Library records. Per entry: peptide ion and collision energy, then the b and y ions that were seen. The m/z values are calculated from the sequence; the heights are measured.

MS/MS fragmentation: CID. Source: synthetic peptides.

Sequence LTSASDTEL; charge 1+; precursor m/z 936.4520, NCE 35
302.171,0.005 [b3]
362.192,0.027 [y3]
373.208,0.020 [b4]
460.240,0.050 [b5]
477.219,0.014 [y4]
564.251,0.114 [y5]
575.267,0.235 [b6]
635.288,0.082 [y6]
676.315,0.387 [b7]
722.320,0.223 [y7]
805.357,1.000 [b8]
823.368,0.052 [y8]

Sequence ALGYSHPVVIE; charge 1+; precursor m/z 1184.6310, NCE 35
360.213,0.002 [y3]
405.213,0.003 [b4]
459.281,0.003 [y4]
492.245,0.002 [b5]
556.334,0.066 [y5]
629.304,0.312 [b6]
693.393,0.029 [y6]
726.357,0.028 [b7]
780.425,0.047 [y7]
825.425,0.181 [b8]
924.494,0.564 [b9]
943.488,0.015 [y8]
1000.510,0.061 [y9]
1037.578,1.000 [b10]
1113.594,0.012 [y10]

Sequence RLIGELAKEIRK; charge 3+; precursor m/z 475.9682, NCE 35
147.113,0.033 [y1]
152.111,0.001 [y2^2]
220.653,0.004 [b4^2]
270.192,0.034 [b2]
273.174,0.048 [y4^2]
285.174,0.025 [b5^2]
303.214,0.042 [y2]
337.221,0.259 [y5^2]
341.716,0.019 [b6^2]
372.740,0.291 [y6^2]
377.235,0.029 [b7^2]
383.277,0.057 [b3]
416.298,0.419 [y3]
429.282,0.614 [y7^2]
440.298,0.076 [b4]
441.282,0.051 [b8^2]
493.803,0.014 [y8^2]
505.803,0.265 [b9^2]
522.314,0.011 [y9^2]
545.341,0.914 [y4]
562.345,0.046 [b10^2]
569.341,1.000 [b5]
578.856,0.035 [y10^2]
635.398,0.053 [y11^2]
640.396,0.221 [b11^2]
673.436,0.374 [y5]
682.425,0.462 [b6]
744.473,0.141 [y6]
753.462,0.584 [b7]
857.557,0.016 [y7]
881.557,0.048 [b8]
1010.599,0.012 [b9]
1043.621,0.004 [y9]
1123.683,0.002 [b10]
1156.705,0.004 [y10]

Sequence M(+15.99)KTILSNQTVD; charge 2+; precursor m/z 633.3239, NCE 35
233.113,0.050 [y2]
276.138,0.104 [b2]
302.180,0.006 [b5^2]
334.161,0.024 [y3]
377.185,0.041 [b3]
462.219,0.062 [y4]
466.747,0.030 [b8^2]
490.269,0.202 [b4]
517.271,0.250 [b9^2]
566.805,1.000 [b10^2]
576.262,0.135 [y5]
603.353,0.704 [b5]
663.294,0.241 [y6]
690.385,0.211 [b6]
776.378,0.281 [y7]
804.428,0.082 [b7]
889.463,0.068 [y8]
932.487,0.135 [b8]
990.510,0.059 [y9]
1033.535,0.189 [b9]
1118.605,0.004 [y10]
1132.603,0.005 [b10]

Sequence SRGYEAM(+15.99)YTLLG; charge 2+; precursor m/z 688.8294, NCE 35
244.140,0.003 [b2]
301.162,0.001 [b3]
302.207,0.010 [y3]
403.255,0.010 [y4]
406.174,0.001 [b7^2]
464.225,0.008 [b4]
487.705,0.003 [b8^2]
538.229,0.035 [b9^2]
566.318,0.018 [y5]
593.268,0.017 [b5]
594.771,0.372 [b10^2]
645.313,0.002 [y11^2]
651.313,1.000 [b11^2]
664.305,0.021 [b6]
713.354,0.007 [y6]
784.391,0.008 [y7]
811.340,0.033 [b7]
913.434,0.004 [y8]
974.404,0.027 [b8]
1075.451,0.047 [b9]
1076.497,0.017 [y9]
1133.518,0.003 [y10]
1188.535,0.157 [b10]

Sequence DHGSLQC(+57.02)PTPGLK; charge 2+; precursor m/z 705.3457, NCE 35
253.093,0.395 [b2]
260.197,0.034 [y2]
310.115,0.110 [b3]
317.218,0.034 [y3]
397.147,0.100 [b4]
414.271,0.520 [y4]
448.190,0.018 [b8^2]
507.276,0.018 [y9^2]
510.231,0.164 [b5]
515.319,0.037 [y5]
547.240,0.048 [b10^2]
579.303,0.039 [y11^2]
612.372,0.388 [y6]
632.293,0.111 [b12^2]
638.289,0.404 [b6]
647.832,0.760 [y12^2]
772.402,0.423 [y7]
798.320,0.276 [b7]
895.373,0.026 [b8]
900.461,0.319 [y8]
996.420,0.318 [b9]
1013.545,0.219 [y9]
1093.473,0.014 [b10]
1100.577,0.179 [y10]
1150.495,0.068 [b11]
1157.598,1.000 [y11]
1263.579,0.208 [b12]
1294.657,0.007 [y12]

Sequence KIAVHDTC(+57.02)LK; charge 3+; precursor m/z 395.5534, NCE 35
130.602,0.016 [y2^2]
147.113,0.031 [y1]
157.115,0.008 [b3^2]
242.186,0.015 [b2]
260.197,0.021 [y2]
261.141,0.034 [y4^2]
275.179,0.157 [b5^2]
313.223,0.008 [b3]
318.655,0.005 [y5^2]
332.692,0.096 [b6^2]
383.216,0.025 [b7^2]
387.184,0.168 [y6^2]
412.292,0.061 [b4]
420.228,0.029 [y3]
436.718,0.036 [y7^2]
463.232,0.042 [b8^2]
472.237,0.487 [y8^2]
519.774,0.144 [b9^2]
521.275,0.196 [y4]
528.779,1.000 [y9^2]
549.351,0.010 [b5]
636.302,0.315 [y5]
664.378,0.002 [b6]
765.425,0.003 [b7]
773.361,0.020 [y6]
872.429,0.006 [y7]
925.456,0.006 [b8]
943.467,0.002 [y8]

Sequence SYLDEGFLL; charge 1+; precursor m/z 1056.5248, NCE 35
364.187,0.006 [b3]
392.254,0.022 [y3]
449.276,0.033 [y4]
479.214,0.050 [b4]
578.318,0.046 [y5]
608.256,0.057 [b5]
665.278,0.085 [b6]
693.345,0.050 [y6]
806.429,0.077 [y7]
812.346,0.600 [b7]
925.430,1.000 [b8]
969.493,0.002 [y8]